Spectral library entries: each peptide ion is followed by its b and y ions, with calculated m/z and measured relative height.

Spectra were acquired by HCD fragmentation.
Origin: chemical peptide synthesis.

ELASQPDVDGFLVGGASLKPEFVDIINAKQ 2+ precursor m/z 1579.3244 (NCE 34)
m/z 147.0764, Int. 146 (y_1); m/z 243.1339, Int. 543 (b_2); m/z 275.1714, Int. 685 (y_2); m/z 314.1711, Int. 387 (b_3); m/z 346.2085, Int. 392 (y_3); m/z 401.2031, Int. 113 (b_4); m/z 460.2514, Int. 663 (y_4); m/z 529.2617, Int. 331 (b_5)
m/z 573.3355, Int. 485 (y_5); m/z 686.4196, Int. 251 (y_6); m/z 801.4465, Int. 453 (y_7); m/z 840.4098, Int. 180 (b_8); m/z 1047.5834, Int. 162 (y_9); m/z 1102.1097, Int. 188 (y_21^2+); m/z 1273.6787, Int. 999 (y_11); m/z 1315.1973, Int. 171 (y_25^2+)
m/z 1401.7737, Int. 152 (y_12); m/z 1601.8898, Int. 138 (y_14); m/z 1786.9697, Int. 570 (y_17); m/z 1886.0382, Int. 186 (y_18)

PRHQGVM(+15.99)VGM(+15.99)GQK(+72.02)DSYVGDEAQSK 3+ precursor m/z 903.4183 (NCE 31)
m/z 147.1128, Int. 209 (y_1); m/z 234.1448, Int. 171 (y_2); m/z 338.1879, Int. 67 (b_6^2+); m/z 362.2034, Int. 272 (y_3); m/z 433.2405, Int. 180 (y_4); m/z 461.2398, Int. 95 (b_8^2+); m/z 562.2831, Int. 152 (y_5); m/z 563.2682, Int. 42 (b_10^2+)
m/z 675.3685, Int. 95 (b_6); m/z 734.3315, Int. 999 (y_7); m/z 833.4000, Int. 576 (y_8); m/z 996.4633, Int. 137 (y_9); m/z 1017.4432, Int. 39 (y_18^2+); m/z 1083.4952, Int. 262 (y_10); m/z 1125.5292, Int. 65 (b_10); m/z 1198.5222, Int. 488 (y_11)

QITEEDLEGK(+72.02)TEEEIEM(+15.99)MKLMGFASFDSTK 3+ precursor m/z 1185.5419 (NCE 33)
m/z 335.1925, Int. 507 (y_3); m/z 755.3570, Int. 655 (y_7); m/z 902.4254, Int. 586 (y_8); m/z 959.4469, Int. 999 (y_9); m/z 1090.4874, Int. 730 (y_10)

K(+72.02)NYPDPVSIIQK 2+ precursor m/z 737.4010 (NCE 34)
m/z 147.1128, Int. 118 (y_1); m/z 275.1714, Int. 114 (y_2); m/z 315.1663, Int. 999 (b_2); m/z 388.2554, Int. 193 (y_3); m/z 392.7500, Int. 27 (y_7^2+); m/z 478.2296, Int. 609 (b_3); m/z 498.7899, Int. 52 (y_9^2+); m/z 501.3395, Int. 80 (y_4)
m/z 580.3215, Int. 48 (y_10^2+); m/z 588.3715, Int. 230 (y_5); m/z 687.4399, Int. 27 (y_6); m/z 690.3093, Int. 27 (b_5); m/z 784.4927, Int. 614 (y_7); m/z 899.5197, Int. 68 (y_8); m/z 996.5724, Int. 769 (y_9); m/z 1159.6357, Int. 214 (y_10)
m/z 1273.6787, Int. 124 (y_11)

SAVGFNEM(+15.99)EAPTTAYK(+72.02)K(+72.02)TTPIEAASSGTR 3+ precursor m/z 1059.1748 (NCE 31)
m/z 159.0764, Int. 34 (b_2); m/z 175.1190, Int. 78 (y_1); m/z 258.1448, Int. 46 (b_3); m/z 276.1666, Int. 13 (y_2); m/z 315.1663, Int. 12 (b_4); m/z 333.1881, Int. 44 (y_3); m/z 420.2201, Int. 49 (y_4); m/z 446.2302, Int. 18 (y_9^2+)
m/z 462.2347, Int. 33 (b_5); m/z 494.7565, Int. 142 (y_10^2+); m/z 507.2521, Int. 115 (y_5); m/z 545.2804, Int. 30 (y_11^2+); m/z 576.2776, Int. 19 (b_6); m/z 578.2892, Int. 91 (y_6); m/z 649.3264, Int. 140 (y_7); m/z 695.8622, Int. 53 (y_13^2+)
m/z 705.3203, Int. 29 (b_7); m/z 778.3690, Int. 172 (y_8); m/z 795.9203, Int. 36 (y_14^2+); m/z 852.3557, Int. 20 (b_8); m/z 877.4520, Int. 24 (y_15^2+); m/z 891.4531, Int. 39 (y_9); m/z 893.4036, Int. 13 (b_16^2+); m/z 963.4944, Int. 10 (y_17^2+)
m/z 981.3982, Int. 59 (b_9); m/z 988.5058, Int. 999 (y_10); m/z 993.4617, Int. 9 (b_17^2+); m/z 1052.4353, Int. 190 (b_10); m/z 1062.5446, Int. 71 (y_19^2+); m/z 1089.5535, Int. 301 (y_11); m/z 1098.0631, Int. 3 (y_20^2+); m/z 1149.4882, Int. 2 (b_11)
m/z 1190.6012, Int. 344 (y_12); m/z 1250.5358, Int. 23 (b_12); m/z 1335.1362, Int. 4 (b_24^2+); m/z 1351.5835, Int. 6 (b_13); m/z 1357.6449, Int. 2 (y_24^2+); m/z 1390.7173, Int. 188 (y_13); m/z 1422.6206, Int. 31 (b_14); m/z 1585.6840, Int. 49 (b_15)
m/z 1590.8334, Int. 35 (y_14); m/z 1753.8967, Int. 4 (y_15); m/z 1785.8000, Int. 24 (b_16)

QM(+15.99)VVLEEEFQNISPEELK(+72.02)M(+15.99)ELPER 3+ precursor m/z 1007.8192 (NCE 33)
m/z 175.1190, Int. 252 (y_1); m/z 276.1013, Int. 94 (b_2); m/z 304.1616, Int. 85 (y_2); m/z 375.1697, Int. 94 (b_3); m/z 401.2143, Int. 999 (y_3); m/z 474.2381, Int. 135 (b_4); m/z 514.2984, Int. 203 (y_4); m/z 587.3221, Int. 90 (b_5)
m/z 643.3409, Int. 84 (y_5); m/z 716.3647, Int. 139 (b_6); m/z 729.8609, Int. 212 (y_11^2+); m/z 790.3763, Int. 116 (y_6); m/z 974.4500, Int. 316 (b_8); m/z 990.4924, Int. 96 (y_7); m/z 1103.5765, Int. 133 (y_8); m/z 1121.5183, Int. 82 (b_9)
m/z 1232.6191, Int. 100 (y_9); m/z 1458.7145, Int. 342 (y_11); m/z 1476.7039, Int. 61 (b_12); m/z 1545.7465, Int. 326 (y_12)

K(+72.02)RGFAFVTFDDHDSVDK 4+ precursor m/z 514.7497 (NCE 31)
m/z 147.1128, Int. 541 (y_1); m/z 179.1159, Int. 15 (b_2^2+); m/z 207.6266, Int. 41 (b_3^2+); m/z 262.1397, Int. 446 (y_2); m/z 281.1608, Int. 9 (b_4^2+); m/z 316.6794, Int. 15 (b_5^2+); m/z 350.6667, Int. 31 (y_6^2+); m/z 357.2245, Int. 55 (b_2)
m/z 359.8210, Int. 21 (y_9^3+); m/z 361.2082, Int. 53 (y_3); m/z 390.2136, Int. 113 (b_6^2+); m/z 393.5035, Int. 30 (y_10^3+); m/z 408.1801, Int. 141 (y_7^2+); m/z 414.2459, Int. 69 (b_3); m/z 448.2402, Int. 148 (y_4); m/z 465.6936, Int. 233 (y_8^2+)
m/z 490.2716, Int. 38 (b_8^2+); m/z 539.2278, Int. 632 (y_9^2+); m/z 548.2510, Int. 13 (y_14^3+); m/z 561.3143, Int. 413 (b_4); m/z 563.2672, Int. 144 (y_5); m/z 589.7516, Int. 999 (y_10^2+); m/z 632.3514, Int. 899 (b_5); m/z 639.2858, Int. 193 (y_11^2+)
m/z 700.3260, Int. 146 (y_6); m/z 779.4199, Int. 663 (b_6); m/z 815.3530, Int. 90 (y_7); m/z 878.4883, Int. 100 (b_7); m/z 930.3799, Int. 158 (y_8); m/z 1077.4484, Int. 154 (y_9); m/z 1178.4960, Int. 60 (y_10); m/z 1277.5645, Int. 44 (y_11)

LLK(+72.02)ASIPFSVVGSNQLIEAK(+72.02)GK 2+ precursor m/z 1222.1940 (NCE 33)
m/z 147.1128, Int. 91 (y_1); m/z 204.1343, Int. 199 (y_2); m/z 227.1754, Int. 130 (b_2); m/z 404.2504, Int. 168 (y_3); m/z 427.2915, Int. 999 (b_3); m/z 475.2875, Int. 234 (y_4); m/z 498.3286, Int. 312 (b_4); m/z 585.3607, Int. 275 (b_5)
m/z 604.3301, Int. 111 (y_5); m/z 717.4141, Int. 192 (y_6); m/z 830.4982, Int. 139 (y_7); m/z 1216.6532, Int. 504 (y_11); m/z 1315.7216, Int. 216 (y_12); m/z 1745.9432, Int. 984 (y_16)

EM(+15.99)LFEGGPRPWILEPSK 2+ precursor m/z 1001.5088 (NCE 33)
m/z 147.1128, Int. 148 (y_1); m/z 234.1448, Int. 243 (y_2); m/z 277.0853, Int. 133 (b_2); m/z 331.1976, Int. 999 (y_3); m/z 390.1693, Int. 75 (b_3); m/z 460.2402, Int. 82 (y_4); m/z 537.2377, Int. 13 (b_4); m/z 573.3243, Int. 63 (y_5)
m/z 640.3615, Int. 6 (y_11^2+); m/z 658.8082, Int. 13 (b_11^2+); m/z 666.2803, Int. 7 (b_5); m/z 668.8723, Int. 35 (y_12^2+); m/z 686.4083, Int. 23 (y_6); m/z 715.3503, Int. 8 (b_12^2+); m/z 733.3936, Int. 8 (y_13^2+); m/z 771.8923, Int. 6 (b_13^2+)
m/z 806.9277, Int. 28 (y_14^2+); m/z 863.4698, Int. 21 (y_15^2+); m/z 928.4560, Int. 8 (b_16^2+); m/z 936.9875, Int. 5 (y_16^2+); m/z 1033.4772, Int. 29 (b_9); m/z 1222.6942, Int. 35 (y_10); m/z 1279.7157, Int. 29 (y_11); m/z 1316.6093, Int. 20 (b_11)
m/z 1336.7372, Int. 112 (y_12); m/z 1429.6932, Int. 27 (b_12); m/z 1465.7798, Int. 78 (y_13); m/z 1542.7773, Int. 40 (b_13); m/z 1612.8481, Int. 56 (y_14); m/z 1671.8199, Int. 113 (b_14); m/z 1725.9323, Int. 23 (y_15)